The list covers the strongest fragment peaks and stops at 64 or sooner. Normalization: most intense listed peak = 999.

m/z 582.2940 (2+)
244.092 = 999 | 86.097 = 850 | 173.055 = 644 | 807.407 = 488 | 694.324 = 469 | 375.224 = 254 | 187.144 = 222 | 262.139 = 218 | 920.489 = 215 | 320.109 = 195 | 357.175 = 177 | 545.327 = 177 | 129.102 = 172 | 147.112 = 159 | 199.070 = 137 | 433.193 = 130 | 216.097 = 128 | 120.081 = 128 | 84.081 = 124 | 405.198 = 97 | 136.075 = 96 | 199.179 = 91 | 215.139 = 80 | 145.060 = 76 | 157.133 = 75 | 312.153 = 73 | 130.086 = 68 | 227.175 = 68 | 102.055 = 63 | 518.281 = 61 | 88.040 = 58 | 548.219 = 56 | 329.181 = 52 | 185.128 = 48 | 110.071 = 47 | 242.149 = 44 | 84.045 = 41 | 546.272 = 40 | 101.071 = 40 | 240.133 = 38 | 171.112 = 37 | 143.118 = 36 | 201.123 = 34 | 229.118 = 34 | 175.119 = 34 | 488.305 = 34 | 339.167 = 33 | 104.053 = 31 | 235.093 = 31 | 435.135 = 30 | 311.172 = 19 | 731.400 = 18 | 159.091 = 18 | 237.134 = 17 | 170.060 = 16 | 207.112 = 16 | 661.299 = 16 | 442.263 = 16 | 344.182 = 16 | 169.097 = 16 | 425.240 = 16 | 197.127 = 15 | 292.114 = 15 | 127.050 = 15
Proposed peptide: DGALLC(mmts)GILDK (prob. 99%)
Modified residues: methylthio (MMTS) blocking on C6; Formula: C49H86N12O16S2; Calculated mass: 1162.5726 Da; Error: +0.7 ppm; Intensity explained: 80%; Bonds covered: 9 of 10; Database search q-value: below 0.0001; Neutral mass: 1162.573 Da; Order not shown by the fragments: D1-G2
Peak identities: [(84.081, "immonium K-NH3"), (86.097, "immonium L/I"), (88.040, "a1"), (129.102, "y1-H2O"), (130.086, "y1-NH3"), (143.118, "int. GI-CO"), (145.060, "a2"), (147.112, "y1"), (157.133, "int. AL-CO"), (171.112, "int. GI"), (173.055, "b2"), (185.128, "int. AL"), (199.179, "int. LL-CO"), (201.123, "int. LD-CO"), (216.097, "a3"), (227.175, "int. LL"), (229.118, "int. LD"), (242.149, "int. GAL"), (244.092, "b3"), (262.139, "y2"), (320.109, "int. LC(mmts)G"), (329.181, "a4"), (339.167, "b4-H2O"), (357.175, "b4"), (375.224, "y3"), (433.193, "int. LLC(mmts)G"), (488.305, "y4"), (545.327, "y5"), (694.324, "y6"), (807.407, "y7"), (920.489, "y8")]

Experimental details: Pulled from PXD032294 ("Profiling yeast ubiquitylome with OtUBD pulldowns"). Biological source: Saccharomyces cerevisiae. Experimental condition: material: whole cell lysate, affinity pulldown eluate; medium: YPD; time: mid-exponential phase. Proteins were digested with trypsin. The mass spectrometer was Q Exactive.